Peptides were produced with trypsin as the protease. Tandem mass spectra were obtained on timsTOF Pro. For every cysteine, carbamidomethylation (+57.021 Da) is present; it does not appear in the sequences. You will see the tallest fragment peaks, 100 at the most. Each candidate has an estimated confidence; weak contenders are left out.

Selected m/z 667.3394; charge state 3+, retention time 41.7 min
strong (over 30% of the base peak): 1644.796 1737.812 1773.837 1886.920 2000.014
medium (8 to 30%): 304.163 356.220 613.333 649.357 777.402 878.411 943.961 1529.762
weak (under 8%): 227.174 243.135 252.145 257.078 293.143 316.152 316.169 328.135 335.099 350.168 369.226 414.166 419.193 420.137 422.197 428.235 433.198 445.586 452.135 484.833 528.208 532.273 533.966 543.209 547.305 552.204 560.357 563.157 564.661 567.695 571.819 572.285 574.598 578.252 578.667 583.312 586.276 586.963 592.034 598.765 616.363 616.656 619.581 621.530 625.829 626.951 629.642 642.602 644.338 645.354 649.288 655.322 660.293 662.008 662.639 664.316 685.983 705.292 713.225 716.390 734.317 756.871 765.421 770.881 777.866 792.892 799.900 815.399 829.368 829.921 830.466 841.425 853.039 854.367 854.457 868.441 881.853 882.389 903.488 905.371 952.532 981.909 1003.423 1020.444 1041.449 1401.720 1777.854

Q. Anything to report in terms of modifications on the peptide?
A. Yes. What should be reported: deamidation on N4.

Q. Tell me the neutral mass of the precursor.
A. Taking the proton mass 1.00728 off the m/z and then multiplying by 3 gives 1998.996 Da.

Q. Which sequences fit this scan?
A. LLEN(+0.98)GANTSFVHALLDER - 95%

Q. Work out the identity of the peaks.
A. 227.174 (b2), 243.135 (int(LE)), 304.163 (y2), 356.220 (b3), 419.193 (y3), 532.273 (y4), 629.642 (y17^3), 644.338 (y11^2), 645.354 (y5), 716.390 (y6), 756.871 (y14-17^2), 878.411 (y16-18^2), 943.961 (y17^2), 952.532 (y8), 1401.720 (y12), 1529.762 (y14), 1644.796 (y15), 1773.837 (y16), 1886.920 (y17), 2000.014 (parent)